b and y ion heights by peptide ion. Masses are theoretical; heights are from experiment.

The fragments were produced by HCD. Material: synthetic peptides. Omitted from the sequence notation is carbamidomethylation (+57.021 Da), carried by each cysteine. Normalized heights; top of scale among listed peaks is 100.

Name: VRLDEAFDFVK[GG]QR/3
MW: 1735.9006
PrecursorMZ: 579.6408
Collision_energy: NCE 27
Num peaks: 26
175.12 8 y1
256.18 2 b2
273.16 5 y3²⁺
303.18 27 y2
322.70 15 y4²⁺
342.69 4 b6²⁺
396.23 23 y5²⁺
416.22 4 b7²⁺
453.74 8 y6²⁺
473.74 21 b8²⁺
484.29 5 b4
527.28 6 y7²⁺
545.32 100 y3
547.27 6 b9²⁺
596.80 2 b10²⁺
613.33 20 b5
644.38 60 y4
684.37 78 b6
717.87 4 b11²⁺
791.45 34 y5
831.44 25 b7
906.48 39 y6
946.46 86 b8
1053.55 5 y7
1093.53 37 b9
1192.60 10 b10

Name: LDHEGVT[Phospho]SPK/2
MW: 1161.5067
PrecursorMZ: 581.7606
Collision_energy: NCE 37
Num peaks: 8
147.11 27 y1
229.12 6 b2
244.17 100 y2
331.20 16 y3
366.18 50 b3
495.22 24 b4
552.24 11 b5
651.31 15 b6

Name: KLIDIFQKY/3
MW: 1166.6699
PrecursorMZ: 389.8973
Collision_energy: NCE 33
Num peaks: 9
182.08 19 y1
242.19 19 b2
293.16 19 y4²⁺
310.18 66 y2
355.27 36 b3
438.23 12 y3
470.30 100 b4
583.38 34 b5
585.30 20 y4